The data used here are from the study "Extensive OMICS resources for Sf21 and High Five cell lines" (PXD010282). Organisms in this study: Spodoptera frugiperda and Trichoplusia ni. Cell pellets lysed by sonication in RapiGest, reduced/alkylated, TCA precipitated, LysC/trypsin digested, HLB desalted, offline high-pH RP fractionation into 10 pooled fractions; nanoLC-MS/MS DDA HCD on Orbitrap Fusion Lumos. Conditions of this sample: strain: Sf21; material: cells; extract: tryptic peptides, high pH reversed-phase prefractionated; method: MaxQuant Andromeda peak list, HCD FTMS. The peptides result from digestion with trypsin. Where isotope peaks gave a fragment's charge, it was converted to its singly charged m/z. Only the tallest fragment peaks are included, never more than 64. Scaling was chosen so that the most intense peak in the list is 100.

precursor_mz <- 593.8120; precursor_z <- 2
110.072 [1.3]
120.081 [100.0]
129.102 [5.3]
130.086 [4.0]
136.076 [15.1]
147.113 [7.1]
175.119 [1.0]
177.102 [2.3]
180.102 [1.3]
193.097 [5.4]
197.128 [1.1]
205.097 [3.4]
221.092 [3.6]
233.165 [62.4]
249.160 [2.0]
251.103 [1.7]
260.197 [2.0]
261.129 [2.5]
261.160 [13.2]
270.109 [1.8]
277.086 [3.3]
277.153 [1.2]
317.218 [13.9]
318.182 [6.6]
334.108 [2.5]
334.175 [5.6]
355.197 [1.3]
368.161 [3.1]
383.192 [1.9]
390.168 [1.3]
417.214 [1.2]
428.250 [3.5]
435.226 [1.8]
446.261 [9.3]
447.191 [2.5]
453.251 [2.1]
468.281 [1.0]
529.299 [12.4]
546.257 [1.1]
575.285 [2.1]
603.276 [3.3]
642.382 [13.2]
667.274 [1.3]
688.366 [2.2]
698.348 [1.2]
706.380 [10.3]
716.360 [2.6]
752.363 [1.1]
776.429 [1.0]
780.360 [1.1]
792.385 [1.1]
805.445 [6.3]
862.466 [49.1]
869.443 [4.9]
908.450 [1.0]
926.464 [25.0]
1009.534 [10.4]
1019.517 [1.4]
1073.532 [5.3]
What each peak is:
* 147.113 = y1
* 260.197 = y2
* 317.218 = y3
* 446.261 = y4
* 706.380 = y6
* 869.443 = y7
* 435.226 = y7 2+
* 926.464 = y8
* 1073.532 = y9
* 261.160 = b2
* 318.182 = b3
* 129.102 = y1-H2O
* 130.086 = y1-NH3
* 428.250 = y4-H2O
* 529.299 = y5-CH4SO
* 575.285 = y5-H2O
* 642.382 = y6-CH4SO
* 688.366 = y6-H2O
* 805.445 = y7-CH4SO
* 862.466 = y8-CH4SO
* 908.450 = y8-H2O
* 1009.534 = y9-CH4SO
* 233.165 = a2
* 177.102 = internal FG-CO
* 193.097 = internal GY-CO
* 205.097 = internal FG
* 221.092 = internal GY
* 249.160 = internal YL-CO
* 261.129 = internal LM[+15.9949]
* 277.086 = internal M[+15.9949]E
* 277.153 = internal YL
* 334.108 = internal M[+15.9949]EG
* 334.175 = internal GYL
* 368.161 = internal FGY
* 390.168 = internal LM[+15.9949]E
* 447.191 = internal LM[+15.9949]EG
* 120.081 = Imm-F
* 136.076 = Imm-Y
Putative peptide: LFGYLM[+15.9949]EGLK
Probability: 99%
Chemical formula: C56H87N11O15S
Calculated monoisotopic mass: 1185.6104 Da
Precursor mass error: -0.8 ppm
Cleavages seen: 8 of 9
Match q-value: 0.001
Measured neutral mass: 1185.609 Da
Order not fixed by the main ion series: L5-M6